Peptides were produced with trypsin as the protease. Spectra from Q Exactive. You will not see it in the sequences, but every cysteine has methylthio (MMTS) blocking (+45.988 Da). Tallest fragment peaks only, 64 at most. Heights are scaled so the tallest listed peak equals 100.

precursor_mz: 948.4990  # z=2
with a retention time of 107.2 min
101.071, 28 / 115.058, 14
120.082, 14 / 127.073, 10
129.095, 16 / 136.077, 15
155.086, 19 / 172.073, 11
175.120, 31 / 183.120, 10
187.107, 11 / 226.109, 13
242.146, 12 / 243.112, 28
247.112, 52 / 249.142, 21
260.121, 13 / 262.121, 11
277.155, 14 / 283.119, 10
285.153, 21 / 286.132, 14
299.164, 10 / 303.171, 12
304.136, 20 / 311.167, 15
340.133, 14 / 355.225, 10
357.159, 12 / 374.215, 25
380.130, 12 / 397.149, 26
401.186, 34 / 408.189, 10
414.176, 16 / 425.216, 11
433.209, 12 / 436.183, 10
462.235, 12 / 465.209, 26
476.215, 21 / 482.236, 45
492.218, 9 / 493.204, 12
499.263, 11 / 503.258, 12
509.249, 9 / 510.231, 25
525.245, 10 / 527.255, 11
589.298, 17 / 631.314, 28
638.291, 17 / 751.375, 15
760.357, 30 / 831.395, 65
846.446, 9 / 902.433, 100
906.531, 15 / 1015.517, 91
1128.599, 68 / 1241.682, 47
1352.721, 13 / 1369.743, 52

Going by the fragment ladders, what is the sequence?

At charge 2+, a precursor m/z of 948.4990 gives a neutral mass of 1894.983 Da.

y ions: C-terminus first, starting mass water plus a proton (19.018):
y1 175.120: +156.102 = R
y3 374.215: +199.095 = possibly A + Q
y4 503.258: +129.043 = E
y5 631.314: +128.056 = Q
y6 760.357: +129.043 = E
y7 831.395: +71.038 = A
y8 902.433: +71.038 = A
y9 1015.517: +113.084 = L/I
y10 1128.599: +113.082 = L/I
y11 1241.682: +113.083 = L/I
y12 1369.743: +128.061 = Q
MH+ minus the last y ion: 526.25 = residues not identified by this step

b-ion series, N-terminus onward, starting at 1.007 (a proton):
b ion 243.112: +242.105 = possibly N + Q
b ion 414.176: +171.064 = possibly G + N
b ion 527.255: +113.079 = L/I

These steps get as far as [gap 242.105][gap 171.064]LQLLLAAEQE[gap 199.095]R, leaving the gaps open. I and L are not distinguished.

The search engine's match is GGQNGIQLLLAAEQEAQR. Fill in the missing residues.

Gap 242.105 -> GGQ (242.102)
Gap 171.064 -> NG (171.064)
Gap 199.095 -> AQ (199.096)
The whole peptide comes to 1894.986 Da, against 1894.983 measured.

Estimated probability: 99%
Fragment ions:
  101.071 immonium Q
  172.073 int NG
  175.120 y1
  243.112 b3
  285.153 int NGI
  374.215 y3
  397.149 b5-NH3
  414.176 b5
  499.263 y9-H2O++
  503.258 y4
  509.249 b6-H2O
  510.231 b6-NH3
  527.255 b6
  631.314 y5
  638.291 b7-NH3
  751.375 b8-NH3
  760.357 y6
  831.395 y7
  902.433 y8
  1015.517 y9
  1128.599 y10
  1241.682 y11
  1352.721 y12-NH3
  1369.743 y12